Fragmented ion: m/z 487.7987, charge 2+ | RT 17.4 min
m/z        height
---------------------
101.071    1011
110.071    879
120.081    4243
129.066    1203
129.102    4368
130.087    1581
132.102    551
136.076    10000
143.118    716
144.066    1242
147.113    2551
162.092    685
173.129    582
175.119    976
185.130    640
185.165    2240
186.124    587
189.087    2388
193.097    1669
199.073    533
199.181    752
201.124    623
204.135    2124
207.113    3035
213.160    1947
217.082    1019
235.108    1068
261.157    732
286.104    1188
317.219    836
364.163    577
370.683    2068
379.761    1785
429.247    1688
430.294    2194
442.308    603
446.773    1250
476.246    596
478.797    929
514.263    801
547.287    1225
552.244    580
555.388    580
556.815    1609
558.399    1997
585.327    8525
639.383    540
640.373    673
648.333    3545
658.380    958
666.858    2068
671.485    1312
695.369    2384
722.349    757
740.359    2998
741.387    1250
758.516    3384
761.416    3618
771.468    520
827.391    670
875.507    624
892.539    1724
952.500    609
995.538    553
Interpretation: DTSIKLIGK (confident, 99%)
Modifications: none
Elemental formula: C43H79N11O14
Calculated mass: 973.5808 Da
Share of listed intensity explained: 27%
Cleavages seen: 6 of 8
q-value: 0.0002
Neutral mass: 973.583 Da
Order not fixed by the main ion series: D1-T2, K5-L6
Matched peaks: y1 +K = 147.113, y2 +G = 204.135, y3 +I = 317.219, y5 +KL = 558.399, y6 +I = 671.485, y7 +S = 758.516, y7 2+ = 379.761, b2 +DT = 217.082, b6 = 658.380, b7 +I = 771.468, y1-H2O = 129.102, y1-NH3 = 130.087, y2-H2O = 186.124, b2-H2O = 199.073, b3-H2O = 286.104, b6-H2O = 640.373, a2 = 189.087, precursor-H2O 2+ = 478.797
Further peaks fit a co-eluting peptide: VLITAATER [z=2] - y1 = 175.119, b2 = 213.160, y4 = 476.246, y5 = 547.287, y6 = 648.333, y7 = 761.416

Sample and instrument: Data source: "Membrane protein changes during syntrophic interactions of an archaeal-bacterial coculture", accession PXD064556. Species listed for the study: Nitratidesulfovibrio vulgaris str. Hildenborough and Methanococcus maripaludis S2. Protein cleavage by trypsin. How were the spectra acquired? On Orbitrap Exploris 480, using HCD.